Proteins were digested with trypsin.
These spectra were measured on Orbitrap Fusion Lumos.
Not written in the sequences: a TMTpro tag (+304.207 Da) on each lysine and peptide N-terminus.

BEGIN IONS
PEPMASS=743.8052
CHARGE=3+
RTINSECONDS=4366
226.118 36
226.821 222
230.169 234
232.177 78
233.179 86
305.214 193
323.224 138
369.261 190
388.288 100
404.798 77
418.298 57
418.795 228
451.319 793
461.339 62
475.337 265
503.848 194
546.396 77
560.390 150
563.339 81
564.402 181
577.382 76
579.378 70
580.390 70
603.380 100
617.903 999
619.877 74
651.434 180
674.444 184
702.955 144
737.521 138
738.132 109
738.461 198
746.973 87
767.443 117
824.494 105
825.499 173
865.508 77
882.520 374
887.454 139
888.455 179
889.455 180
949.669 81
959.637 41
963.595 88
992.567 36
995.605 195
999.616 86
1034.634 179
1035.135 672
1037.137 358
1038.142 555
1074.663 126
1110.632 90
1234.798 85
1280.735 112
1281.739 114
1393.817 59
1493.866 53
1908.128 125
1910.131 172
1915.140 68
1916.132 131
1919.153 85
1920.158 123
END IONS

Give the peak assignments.
* 451.319 = y1 +K
* 564.402 = y2 +I
* 651.434 = y3 +S
* 738.461 = y4 +S
* 825.499 = y5 +S
* 882.520 = y6 +G
* 995.605 = y7 +I
* 1110.632 = y8 +D
* 1280.735 = y10 +GL
* 1393.817 = y11 +I
* 737.521 = b1 +K
* 369.261 = b1 2+
* 418.795 = b2 2+ +V
* 949.669 = b3 +I
* 475.337 = b3 2+
* 503.848 = b4 2+ +G
* 560.390 = b5 2+ +L
* 1234.798 = b6 +D
* 617.903 = b6 2+
* 674.444 = b7 2+ +I
* 702.955 = b8 2+ +G
* 546.396 = y2-H2O
* 824.494 = b11-H2O 2+
* 738.132 = p-NH3 3+
* 305.214 = tag ion
* 1281.739 = y10 isotope

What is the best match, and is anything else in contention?
KVIGLDIGSSSIK
Confidence: confident
Next best: none

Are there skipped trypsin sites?
Cleavage did not occur after K1; the total is 1.

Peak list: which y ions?
y1, y2, y3, y4, y5, y6, y7, y8, y10 and y11.